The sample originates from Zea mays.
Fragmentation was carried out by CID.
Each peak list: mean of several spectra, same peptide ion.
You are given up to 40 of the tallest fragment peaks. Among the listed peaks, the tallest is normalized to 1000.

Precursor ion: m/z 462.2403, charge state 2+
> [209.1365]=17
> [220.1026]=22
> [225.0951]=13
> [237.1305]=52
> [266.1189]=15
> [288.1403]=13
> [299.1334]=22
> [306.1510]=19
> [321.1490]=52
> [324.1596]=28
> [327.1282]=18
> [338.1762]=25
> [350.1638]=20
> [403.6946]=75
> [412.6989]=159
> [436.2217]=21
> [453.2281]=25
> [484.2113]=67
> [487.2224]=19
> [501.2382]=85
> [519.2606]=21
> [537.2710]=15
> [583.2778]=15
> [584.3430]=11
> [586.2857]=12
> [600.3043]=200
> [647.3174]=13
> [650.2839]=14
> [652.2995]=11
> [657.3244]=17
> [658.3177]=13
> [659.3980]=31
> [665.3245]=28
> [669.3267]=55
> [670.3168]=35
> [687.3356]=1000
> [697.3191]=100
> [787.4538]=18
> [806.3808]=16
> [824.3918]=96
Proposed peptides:
  VHSVYYR	high
Modifications: none | Calculated monoisotopic mass: 922.4661 Da | Bonds covered: 5 of 6 | Stretches of unproven order: Y6-R7
Fragment ions:
209.14 → a_2
225.10 → int(HS)
237.13 → b_2
299.13 → int(YY-CO)
306.15 → b_3-H2O
321.15 → y_2-NH3
324.16 → b_3
327.13 → int(YY)
338.18 → y_2
350.16 → int(SVY)
403.69 → y_6-H2O²⁺
412.70 → y_6²⁺
453.23 → precursor-H2O²⁺
484.21 → y_3-NH3
487.22 → int(HSVY)
501.24 → y_3
583.28 → y_4-NH3
586.29 → b_5
600.30 → y_4
669.33 → y_5-H2O
687.34 → y_5
806.38 → y_6-H2O
824.39 → y_6